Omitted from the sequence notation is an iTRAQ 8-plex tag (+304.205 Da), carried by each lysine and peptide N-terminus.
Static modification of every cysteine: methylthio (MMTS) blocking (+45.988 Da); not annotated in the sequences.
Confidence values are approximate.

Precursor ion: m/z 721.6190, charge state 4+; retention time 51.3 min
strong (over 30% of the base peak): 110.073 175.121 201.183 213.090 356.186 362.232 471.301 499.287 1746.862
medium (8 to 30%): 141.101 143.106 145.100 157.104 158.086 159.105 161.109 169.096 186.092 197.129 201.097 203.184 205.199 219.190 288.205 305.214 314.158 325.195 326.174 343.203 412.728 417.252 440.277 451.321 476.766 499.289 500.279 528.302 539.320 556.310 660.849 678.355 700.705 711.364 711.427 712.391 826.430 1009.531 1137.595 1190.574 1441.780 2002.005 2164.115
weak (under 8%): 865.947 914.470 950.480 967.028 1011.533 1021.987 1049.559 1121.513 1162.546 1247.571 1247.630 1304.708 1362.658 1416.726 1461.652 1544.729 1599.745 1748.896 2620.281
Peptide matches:
  GHPDLQGQPAEEIFESVGDRELR (secure, 99%)
Monoisotopic mass: 2882.4466 Da
Mass error: +0.1 ppm
Intensity explained: 41%
Bond coverage: 11 of 22
Organism: Homo sapiens
Precursor neutral mass: 2882.447 Da
Peaks accounted for: imm(H) (110.07); y1 (175.12); y2 (288.21); cleaved tag (305.21); b4(2+) (356.19); b1 (362.23); b5(2+) (412.73); y3 (417.25); a2 (471.30); b6(2+) (476.77); b2 (499.29); y4-NH3 (556.31); y11(2+) (660.85); b4 (711.36); y8-NH3 (914.47); b7 (1009.53); y18-NH3(2+) (1021.99); b8 (1137.60); y10-NH3 (1190.57); b11-H2O (1416.73); y15 (1746.86)

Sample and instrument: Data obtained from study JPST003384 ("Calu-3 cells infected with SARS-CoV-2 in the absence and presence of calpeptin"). Sample from Homo sapiens. The sample: strain: Calu-3; material: cells. Peptides were produced with trypsin as the protease. Instrument | TripleTOF 5600.